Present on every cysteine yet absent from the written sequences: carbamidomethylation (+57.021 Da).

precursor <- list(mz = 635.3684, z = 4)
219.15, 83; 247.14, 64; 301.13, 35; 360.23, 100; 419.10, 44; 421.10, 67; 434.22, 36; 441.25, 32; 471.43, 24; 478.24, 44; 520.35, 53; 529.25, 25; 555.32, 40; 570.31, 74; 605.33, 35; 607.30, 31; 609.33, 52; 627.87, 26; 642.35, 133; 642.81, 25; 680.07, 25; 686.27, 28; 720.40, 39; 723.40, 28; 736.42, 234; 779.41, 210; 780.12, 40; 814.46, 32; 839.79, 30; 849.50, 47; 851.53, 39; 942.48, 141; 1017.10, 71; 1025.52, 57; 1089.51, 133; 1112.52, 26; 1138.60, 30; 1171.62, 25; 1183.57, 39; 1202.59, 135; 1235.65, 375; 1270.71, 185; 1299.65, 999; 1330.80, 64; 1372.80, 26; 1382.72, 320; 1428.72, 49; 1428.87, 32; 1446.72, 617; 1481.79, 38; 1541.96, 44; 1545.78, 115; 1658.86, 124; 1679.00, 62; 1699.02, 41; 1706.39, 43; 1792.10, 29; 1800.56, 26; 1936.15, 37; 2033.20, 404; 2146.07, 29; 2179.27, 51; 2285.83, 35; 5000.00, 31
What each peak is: y12 at 1428.87 | y13 +L at 1541.96 | y14 +H at 1679.00 | y15 +L at 1792.10 | y17 +GS at 1936.15 | y18 +P at 2033.20 | y18^2 at 1017.10 | y21^3 +ASF at 780.12 | b12^2 at 605.33
Suggested sequence: ISASFPGSLHLVLVLRPTSFLQR
Match probability: 90%
PTMs: none
Share of listed intensity explained: 12%
Bonds covered: 8 of 22
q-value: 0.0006
Protein's organism: Mus musculus
Measured neutral mass: 2537.444 Da
Stretches of unproven order: I1-S2, A3-F5, G7-S8, L13-R23

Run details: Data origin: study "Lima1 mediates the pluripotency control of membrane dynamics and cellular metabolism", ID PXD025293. Species: Mus musculus. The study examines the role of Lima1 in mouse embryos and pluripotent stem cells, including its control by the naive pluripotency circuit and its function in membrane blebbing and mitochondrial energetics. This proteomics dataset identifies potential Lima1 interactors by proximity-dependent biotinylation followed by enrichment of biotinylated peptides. Sample conditions: treatment: proximity-dependent biotinylation of Lima1 interactors; extract: anti-biotin antibody enrichment of biotinylated peptides. Digestion was done with trypsin. Analysis was carried out on timsTOF Pro. Processing: isotope clusters collapsed and converted to charge 1; other peaks left as measured.